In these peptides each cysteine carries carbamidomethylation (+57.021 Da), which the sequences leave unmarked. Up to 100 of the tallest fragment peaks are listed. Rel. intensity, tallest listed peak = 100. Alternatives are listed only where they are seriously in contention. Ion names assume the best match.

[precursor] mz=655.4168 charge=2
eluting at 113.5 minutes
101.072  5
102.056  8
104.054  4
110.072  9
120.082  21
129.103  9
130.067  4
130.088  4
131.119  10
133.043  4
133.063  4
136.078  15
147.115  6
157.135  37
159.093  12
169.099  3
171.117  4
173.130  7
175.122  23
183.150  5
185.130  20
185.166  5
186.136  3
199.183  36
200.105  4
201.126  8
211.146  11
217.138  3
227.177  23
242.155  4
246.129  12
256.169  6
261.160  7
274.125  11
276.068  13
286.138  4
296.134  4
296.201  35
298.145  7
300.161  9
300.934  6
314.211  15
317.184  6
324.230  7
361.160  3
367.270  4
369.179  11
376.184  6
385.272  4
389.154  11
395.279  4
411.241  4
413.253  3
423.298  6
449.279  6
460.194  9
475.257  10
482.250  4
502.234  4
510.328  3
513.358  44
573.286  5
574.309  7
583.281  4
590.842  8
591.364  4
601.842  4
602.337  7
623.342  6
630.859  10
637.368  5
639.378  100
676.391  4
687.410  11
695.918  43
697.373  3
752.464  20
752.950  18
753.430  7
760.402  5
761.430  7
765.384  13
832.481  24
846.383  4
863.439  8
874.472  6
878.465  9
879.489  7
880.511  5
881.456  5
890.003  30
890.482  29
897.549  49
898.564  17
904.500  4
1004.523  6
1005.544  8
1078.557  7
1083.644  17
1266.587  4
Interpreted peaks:
129.103: y1-H2O+
130.088: y1-NH3+
147.115: y1+
199.183: a2+
227.177: b2+
261.160: y2+
296.201: b3-H2O+
314.211: b3+
324.230: internal PLL
376.184: y3+
423.298: internal VPLL
449.279: y8++
475.257: y4+
510.328: b5+
687.410: y6+
897.549: y8+
1083.644: y10+
Peptide: LLSVPLLVVDNK (confidence 99%)
Modifications: none
Monoisotopic mass: 1308.8017 Da
Error: +13.2 ppm
Intensity explained: 22%
Taxon: Homo sapiens
Neutral mass: 1308.819 Da
Termini: one end was not made by the enzyme
Residues the ladder does not order: L7-V8

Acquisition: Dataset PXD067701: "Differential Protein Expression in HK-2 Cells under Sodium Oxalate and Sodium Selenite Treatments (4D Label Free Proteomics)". Sample source (organism): Homo sapiens. Proteins were subjected to digestion with trypsin. Fragment spectra were generated by HCD and measured on Q Exactive.